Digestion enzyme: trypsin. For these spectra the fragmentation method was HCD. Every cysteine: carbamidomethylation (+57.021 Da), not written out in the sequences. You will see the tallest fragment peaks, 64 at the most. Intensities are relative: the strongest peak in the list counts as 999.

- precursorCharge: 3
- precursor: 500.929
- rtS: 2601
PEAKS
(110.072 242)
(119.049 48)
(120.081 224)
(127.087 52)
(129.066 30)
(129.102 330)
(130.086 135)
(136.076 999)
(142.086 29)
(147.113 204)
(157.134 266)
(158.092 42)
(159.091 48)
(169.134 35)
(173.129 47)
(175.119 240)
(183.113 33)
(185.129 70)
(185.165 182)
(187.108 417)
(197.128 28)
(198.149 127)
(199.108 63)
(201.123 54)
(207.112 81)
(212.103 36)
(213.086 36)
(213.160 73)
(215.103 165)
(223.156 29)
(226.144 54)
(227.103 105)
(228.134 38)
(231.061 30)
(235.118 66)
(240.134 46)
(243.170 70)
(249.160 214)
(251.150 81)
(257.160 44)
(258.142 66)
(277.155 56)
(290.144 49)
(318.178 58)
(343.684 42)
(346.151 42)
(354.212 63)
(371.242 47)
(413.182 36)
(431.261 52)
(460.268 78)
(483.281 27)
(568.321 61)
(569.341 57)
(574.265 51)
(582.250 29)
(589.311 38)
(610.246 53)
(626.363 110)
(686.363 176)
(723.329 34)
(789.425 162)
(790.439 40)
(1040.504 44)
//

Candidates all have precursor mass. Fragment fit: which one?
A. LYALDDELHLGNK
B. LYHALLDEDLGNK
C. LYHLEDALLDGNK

The peptide is LYALDDELHLGNK (A). Count the b and y ions that match: 6 for A, 4 for B and 3 for C.

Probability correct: 99%
Peak labels: imm(H) 110.072; y1-H2O 129.102; y1-NH3 130.086; imm(Y) 136.076; y1 147.113; a2 249.160; b2 277.155; y3 318.178; y4 431.261; y5 568.321; y9 1040.504